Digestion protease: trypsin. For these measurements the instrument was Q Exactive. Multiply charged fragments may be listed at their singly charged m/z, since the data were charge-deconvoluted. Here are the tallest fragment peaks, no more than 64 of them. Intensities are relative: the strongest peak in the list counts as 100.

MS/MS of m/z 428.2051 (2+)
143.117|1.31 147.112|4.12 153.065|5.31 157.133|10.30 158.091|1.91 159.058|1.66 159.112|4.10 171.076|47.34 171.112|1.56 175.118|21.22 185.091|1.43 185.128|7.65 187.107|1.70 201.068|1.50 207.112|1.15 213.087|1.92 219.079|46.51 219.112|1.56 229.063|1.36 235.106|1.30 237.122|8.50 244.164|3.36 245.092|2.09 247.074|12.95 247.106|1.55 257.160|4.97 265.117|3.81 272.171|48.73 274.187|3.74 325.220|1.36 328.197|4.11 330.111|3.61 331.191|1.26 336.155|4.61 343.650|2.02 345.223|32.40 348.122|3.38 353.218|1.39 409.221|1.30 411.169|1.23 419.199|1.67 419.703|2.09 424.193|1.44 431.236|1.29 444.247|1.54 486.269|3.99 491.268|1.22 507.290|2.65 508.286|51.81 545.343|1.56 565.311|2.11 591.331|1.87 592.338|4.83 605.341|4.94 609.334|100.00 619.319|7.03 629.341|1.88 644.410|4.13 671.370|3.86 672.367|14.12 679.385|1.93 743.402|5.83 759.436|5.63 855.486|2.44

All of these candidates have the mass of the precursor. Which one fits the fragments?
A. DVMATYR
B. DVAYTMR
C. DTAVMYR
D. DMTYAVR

Selected: D, DMTYAVR.

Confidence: confident, 99%
Fragment assignments: 175.118: y1 +R; 274.187: y2 +V; 345.223: y3 +A; 508.286: y4 +Y; 609.334: y5 +T; 247.074: b2 +DM; 348.122: b3 +T; 158.091: y1-NH3; 257.160: y2-NH3; 328.197: y3-NH3; 229.063: b2-H2O; 330.111: b3-H2O; 219.079: a2; 419.199: parent-H2O++; 143.117: internal AV-CO; 171.112: internal AV; 207.112: internal YA-CO; 235.106: internal YA; 237.122: internal TY-CO; 247.106: internal TY-H2O; 265.117: internal TY; 336.155: internal TYA